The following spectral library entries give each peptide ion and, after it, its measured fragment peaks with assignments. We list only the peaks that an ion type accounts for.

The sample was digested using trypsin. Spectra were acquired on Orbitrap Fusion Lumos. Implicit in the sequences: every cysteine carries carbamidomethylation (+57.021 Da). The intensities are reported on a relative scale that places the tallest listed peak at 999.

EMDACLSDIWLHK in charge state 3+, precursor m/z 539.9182
102.055,48 a1
104.053,48 imm M
110.071,84 imm H
129.102,32 y1-H2O
130.086,40 y1-NH3
133.043,236 imm C(cam)
147.113,83 y1
159.076,114 internal-DA-CO
159.091,77 imm W
187.071,61 internal-DA
201.123,49 internal-LS
232.075,105 internal-AC
233.095,136 a2
243.079,207 b2-H2O
246.127,303 internal-CL-CO
251.150,70 internal-LH
266.161,156 y2-H2O
274.122,71 internal-CL
284.171,370 y2
316.150,40 internal-LSD
347.101,240 internal-DAC
358.105,337 b3-H2O
361.154,32 internal-CLS
397.255,157 y3
429.143,104 b4-H2O
437.230,63 internal-WLH
476.180,51 internal-CLSD
502.228,36 internal-SDIW
583.334,319 y4
679.325,54 y11²⁺
696.417,251 y5
811.444,281 y6
880.464,79 y7-H2O
898.476,999 y7
993.552,54 y8-H2O
1011.560,503 y8
1153.578,118 y9-H2O
1171.590,339 y9
1242.632,66 y10
Confidence in the match: very high, 99%

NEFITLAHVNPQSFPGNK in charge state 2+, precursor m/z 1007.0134
101.071,121 imm Q
120.081,330 imm F
155.083,114 internal-PG
226.119,278 internal-PQ
244.093,482 b2
261.158,198 y2
269.125,161 internal-PGN
391.159,835 b3
398.203,192 y4-NH3
415.228,999 y4
504.244,145 b4
562.291,277 y5
696.360,716 y13-NH3²⁺
874.444,358 y8
926.472,270 b8
988.490,377 y9
1025.541,202 b9
1139.580,233 b10
1224.607,257 y11
1295.654,288 y12
1580.769,180 b14-H2O
Confidence in the match: very high, 99%

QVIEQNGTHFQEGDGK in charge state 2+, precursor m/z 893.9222
101.070,92 a1
129.102,285 y1-H2O
130.086,78 y1-NH3
147.112,190 y1
200.139,977 a2
204.134,573 y2
210.122,290 b2-H2O
228.134,582 b2
319.159,72 y3
323.209,139 b3-H2O
324.190,250 b3-NH3
341.216,178 b3
371.193,86 internal-IEQ
376.183,301 y4
453.239,92 b4-NH3
487.214,129 y5-H2O
488.198,999 y5-NH3
505.222,254 y5
615.275,89 y6-H2O
616.256,216 y6-NH3
633.285,118 y6
650.285,90 y12-H2O²⁺
780.354,703 y7
885.408,190 precursor-NH3²⁺
917.403,320 y8
1075.478,384 y10
1172.509,124 y11-NH3
1189.521,266 y11
1300.540,144 y12-NH3
1446.620,155 y13
Confidence in the match: very high, 99%

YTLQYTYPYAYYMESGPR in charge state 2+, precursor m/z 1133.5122
101.070,25 imm Q
136.076,117 imm Y
187.143,36 internal-TL-CO
215.138,33 internal-TL
233.128,24 internal-YP-CO
237.123,76 a2
242.149,116 internal-LQ
247.107,139 b2-H2O
261.122,36 internal-YP
264.134,40 internal-QY-CO
265.118,135 b2
292.128,43 internal-QY
312.166,18 y3-NH3
327.131,16 internal-YY
329.191,26 y3
332.160,41 internal-PYA
343.196,46 internal-TLQ
360.192,117 b3-H2O
375.165,59 internal-QYT-H2O
393.175,28 internal-QYT
405.214,17 internal-LQY
410.169,51 internal-YTY-H2O
416.224,109 y4
428.182,27 internal-YTY
488.251,31 b4-H2O
495.219,34 internal-YPYA
506.259,44 b4
545.269,32 y5
658.281,49 y11-H2O²⁺
676.306,30 y6
839.364,67 y7
1002.436,85 y8
1073.468,72 y9
1236.523,63 y10
1316.572,23 y11-NH3
1333.584,999 y11
1496.651,235 y12
1597.703,182 y13
1760.776,128 y14
1888.840,14 y15
Confidence in the match: very high, 99%

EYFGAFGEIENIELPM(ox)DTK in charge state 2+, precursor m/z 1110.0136
120.081,247 imm F
136.075,43 imm Y
205.097,99 internal-FG
243.134,47 internal-EI
245.095,51 internal-PM(ox)
248.160,99 y2
265.118,275 a2
275.103,39 b2-H2O
276.134,127 internal-FGA
293.112,117 b2
334.139,91 internal-FGE
357.175,72 internal-IEN
363.187,73 y3
368.161,41 internal-YFG
405.177,59 internal-AFGE
422.170,164 b3-H2O
440.189,39 b3
446.224,51 y4-CH4SO
461.169,51 internal-PM(ox)DT
479.190,236 b4-H2O
486.219,35 internal-EIEN
497.203,32 b4
510.219,30 y4
540.242,80 a5
543.277,645 y5-CH4SO
550.228,133 b5-H2O
568.236,35 b5
589.263,88 y5-H2O
607.274,999 y5
656.360,156 y6-CH4SO
697.298,39 b6-H2O
720.360,166 y6
754.308,30 b7-H2O
831.389,36 y7-H2O
849.399,112 y7
962.478,48 y8
1012.528,53 y9-CH4SO
1076.525,52 y9
1141.569,71 y10-CH4SO
1205.585,35 y10
1254.660,50 y11-CH4SO
1318.657,45 y11
1504.731,40 y13
1587.782,31 y14-CH4SO
Confidence in the match: very high, 99%

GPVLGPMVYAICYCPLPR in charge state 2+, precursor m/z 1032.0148
104.052,23 imm M
127.086,195 a2
155.081,402 b2
169.133,146 internal-PV-CO
175.119,24 y1
197.128,34 internal-PV
201.106,56 internal-PM-CO
226.154,136 a3
229.100,115 internal-PM
236.139,59 b3-H2O
254.149,495 b3
268.165,49 internal-LGP
272.172,87 y2
286.121,84 internal-GPM
308.194,28 internal-PLP
328.168,96 internal-PMV
339.238,131 a4
367.233,54 b4
385.189,62 internal-GPMV
396.260,119 a5
399.206,38 internal-LGPM
424.255,73 b5
465.281,26 y4-NH3
482.308,147 y4
491.234,23 internal-PMVY
562.268,46 internal-PMVYA
625.314,27 y5-NH3
642.339,113 y5
652.348,30 b7
751.417,38 b8
805.400,107 y6
965.431,423 y7
1078.516,340 y8
1149.552,533 y9
1312.613,999 y10
1411.685,297 y11
1542.718,85 y12
1639.776,637 y13
1696.797,777 y14
1809.880,98 y15
1908.950,38 y16
Confidence in the match: very high, 99%